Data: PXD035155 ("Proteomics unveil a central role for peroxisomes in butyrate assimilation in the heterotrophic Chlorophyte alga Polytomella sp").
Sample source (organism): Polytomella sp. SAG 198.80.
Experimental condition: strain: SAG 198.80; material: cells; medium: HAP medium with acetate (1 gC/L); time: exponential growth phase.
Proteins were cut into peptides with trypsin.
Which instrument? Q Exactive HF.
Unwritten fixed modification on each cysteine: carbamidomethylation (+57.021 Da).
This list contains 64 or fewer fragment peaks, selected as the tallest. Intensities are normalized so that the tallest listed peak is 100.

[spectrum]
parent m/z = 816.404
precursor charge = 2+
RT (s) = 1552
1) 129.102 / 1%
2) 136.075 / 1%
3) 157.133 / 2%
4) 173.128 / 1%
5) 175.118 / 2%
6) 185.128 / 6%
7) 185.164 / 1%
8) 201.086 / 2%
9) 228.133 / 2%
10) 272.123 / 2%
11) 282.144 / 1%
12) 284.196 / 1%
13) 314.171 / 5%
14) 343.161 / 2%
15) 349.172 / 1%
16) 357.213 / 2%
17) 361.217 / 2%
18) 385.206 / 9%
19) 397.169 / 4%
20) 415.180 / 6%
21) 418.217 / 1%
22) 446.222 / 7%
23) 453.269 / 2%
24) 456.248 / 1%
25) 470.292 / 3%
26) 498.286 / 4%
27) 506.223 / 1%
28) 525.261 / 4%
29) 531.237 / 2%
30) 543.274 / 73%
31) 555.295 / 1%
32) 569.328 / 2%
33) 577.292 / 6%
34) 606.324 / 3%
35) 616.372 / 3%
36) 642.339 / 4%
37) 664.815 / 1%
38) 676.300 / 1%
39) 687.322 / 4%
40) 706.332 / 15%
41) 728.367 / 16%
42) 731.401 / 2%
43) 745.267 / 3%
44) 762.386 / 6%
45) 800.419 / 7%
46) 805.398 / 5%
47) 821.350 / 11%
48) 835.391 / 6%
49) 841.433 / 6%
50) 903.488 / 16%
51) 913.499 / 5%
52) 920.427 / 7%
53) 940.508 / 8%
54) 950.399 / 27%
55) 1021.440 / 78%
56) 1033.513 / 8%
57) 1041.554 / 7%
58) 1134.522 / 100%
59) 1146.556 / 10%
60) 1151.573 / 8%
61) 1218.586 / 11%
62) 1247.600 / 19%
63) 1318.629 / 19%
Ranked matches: {"LAEAILAEDESESVR": "near certain, 99%"}
Explained intensity: 54%; Bond coverage: 11 of 14; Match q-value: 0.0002; Protein: R3H domain-containing protein (PPAR00522_LOCUS5020, A0A7S0YCG1); Neutral mass: 1630.793 Da
Fragment annotation: 1134.52 [y10]; 1021.44 [y9]; 950.40 [y8]; 1318.63 [y12]; 1247.60 [y11]; 706.33 [y6]; 821.35 [y7]; 385.21 [b4]; 185.13 [b2]; 577.29 [y5]; 314.17 [b3]; 498.29 [b5]; 470.29 [a5]; 272.12 [int AEA]; 201.09 [int AE]; 175.12 [y1]; 157.13 [a2]; 361.22 [y3]; 357.21 [a4]